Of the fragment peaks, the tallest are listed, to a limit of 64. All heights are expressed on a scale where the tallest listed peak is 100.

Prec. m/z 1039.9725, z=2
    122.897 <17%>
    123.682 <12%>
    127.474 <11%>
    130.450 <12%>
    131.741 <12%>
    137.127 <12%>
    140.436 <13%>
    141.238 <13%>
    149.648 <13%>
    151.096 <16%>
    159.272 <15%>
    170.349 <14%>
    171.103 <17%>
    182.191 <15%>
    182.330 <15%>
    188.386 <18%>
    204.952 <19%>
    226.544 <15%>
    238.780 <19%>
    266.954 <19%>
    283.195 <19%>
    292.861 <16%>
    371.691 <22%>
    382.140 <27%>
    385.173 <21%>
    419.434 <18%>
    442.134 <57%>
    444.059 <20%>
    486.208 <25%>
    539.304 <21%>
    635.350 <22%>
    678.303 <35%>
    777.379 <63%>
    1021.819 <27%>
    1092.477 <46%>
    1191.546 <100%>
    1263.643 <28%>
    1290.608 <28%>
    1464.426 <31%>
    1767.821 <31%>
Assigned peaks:
678.303: y(6)
777.379: y(7) +V
1092.477: y(10) +DAE
1191.546: y(11) +V
1290.608: y(12) +V
Possible peptides:
1. EITNSDEVVDAEVSDDVSR [high]
Modifications: none | Cleavages seen: 5 of 18 | Neutral mass: 2077.930 Da

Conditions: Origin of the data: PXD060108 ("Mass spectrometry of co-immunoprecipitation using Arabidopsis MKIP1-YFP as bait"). The specimen is from Arabidopsis thaliana. The protein sample was treated with trypsin for digestion. The peptides were measured on Q Exactive. Fragments with a clear isotope pattern were recalculated as singly charged ions.